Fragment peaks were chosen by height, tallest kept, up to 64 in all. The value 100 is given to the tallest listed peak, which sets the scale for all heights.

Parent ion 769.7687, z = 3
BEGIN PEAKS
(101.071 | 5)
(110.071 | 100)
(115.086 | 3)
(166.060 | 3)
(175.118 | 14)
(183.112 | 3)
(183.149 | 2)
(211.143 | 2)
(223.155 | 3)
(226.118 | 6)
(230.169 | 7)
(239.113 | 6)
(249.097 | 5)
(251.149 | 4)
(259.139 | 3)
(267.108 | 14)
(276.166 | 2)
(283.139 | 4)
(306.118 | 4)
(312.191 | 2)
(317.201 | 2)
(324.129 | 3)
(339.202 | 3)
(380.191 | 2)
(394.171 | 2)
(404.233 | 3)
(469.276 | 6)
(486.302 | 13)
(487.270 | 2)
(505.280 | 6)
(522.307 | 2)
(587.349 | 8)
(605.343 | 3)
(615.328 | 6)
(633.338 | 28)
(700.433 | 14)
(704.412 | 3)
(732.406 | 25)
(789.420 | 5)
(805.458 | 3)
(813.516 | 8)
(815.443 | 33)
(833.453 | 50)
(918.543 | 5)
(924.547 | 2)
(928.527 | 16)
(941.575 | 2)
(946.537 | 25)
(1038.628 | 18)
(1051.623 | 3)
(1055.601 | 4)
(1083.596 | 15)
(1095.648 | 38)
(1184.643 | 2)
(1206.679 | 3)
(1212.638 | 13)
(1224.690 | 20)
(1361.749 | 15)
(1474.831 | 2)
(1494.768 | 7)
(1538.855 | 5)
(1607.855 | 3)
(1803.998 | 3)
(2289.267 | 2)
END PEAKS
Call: [+229.1629]-SSTQVTIHEGPQILTPLTR
Certainty: 99%
Modifications: a TMT 6/10/11-plex tag on the N-terminus
Elemental formula: C98[13C]4H172N27[15N]O32
Error: +2.0 ppm
Explained intensity: 95%
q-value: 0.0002
Protein: Uncharacterized protein (NEMVEDRAFT_v1g202086, A7RTW2)
Protein positions: 218-236
Species: Nematostella vectensis
Neutral mass: 2306.284 Da
Peak assignments:
| m/z | ion |
|---|---|
| 101.071 | immonium Q |
| 110.071 | immonium H |
| 175.118 | y(1) |
| 183.149 | PL-CO internal |
| 211.143 | PL internal |
| 223.155 | IH-CO internal |
| 226.118 | PQ internal |
| 230.169 | cleaved tag |
| 239.113 | HE-CO internal |
| 249.097 | HE-H2O internal |
| 251.149 | IH internal |
| 259.139 | y(2)-NH3 |
| 267.108 | HE internal |
| 276.166 | y(2) |
| 283.139 | GPQ internal |
| 306.118 | HEG-H2O internal |
| 312.191 | LTP internal |
| 317.201 | b(1) |
| 324.129 | HEG internal |
| 339.202 | PQI internal |
| 380.191 | IHE internal |
| 404.233 | b(2) |
| 469.276 | y(4)-NH3 |
| 486.302 | y(4) |
| 487.270 | b(3)-H2O |
| 505.280 | b(3) |
| 587.349 | y(5) |
| 605.343 | a(4) |
| 615.328 | b(4)-H2O |
| 633.338 | b(4) |
| 700.433 | y(6) |
| 704.412 | a(5) |
| 732.406 | b(5) |
| 805.458 | a(6) |
| 813.516 | y(7) |
| 815.443 | b(6)-H2O |
| 833.453 | b(6) |
| 918.543 | a(7) |
| 924.547 | y(8)-NH3 |
| 928.527 | b(7)-H2O |
| 941.575 | y(8) |
| 946.537 | b(7) |
| 1038.628 | y(9) |
| 1055.601 | a(8) |
| 1083.596 | b(8) |
| 1095.648 | y(10) |
| 1184.643 | a(9) |
| 1206.679 | y(11)-H2O |
| 1212.638 | b(9) |
| 1224.690 | y(11) |
| 1361.749 | y(12) |
| 1474.831 | y(13) |
| 1494.768 | b(12) |
| 1607.855 | b(13) |

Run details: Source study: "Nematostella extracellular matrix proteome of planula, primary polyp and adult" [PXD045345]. This sample is of Nematostella vectensis origin. Conditions of this sample: material: decellularized mesoglea (extracellular matrix). The peptides come from proteins digested with trypsin. Measurements were performed with Q Exactive as the instrument.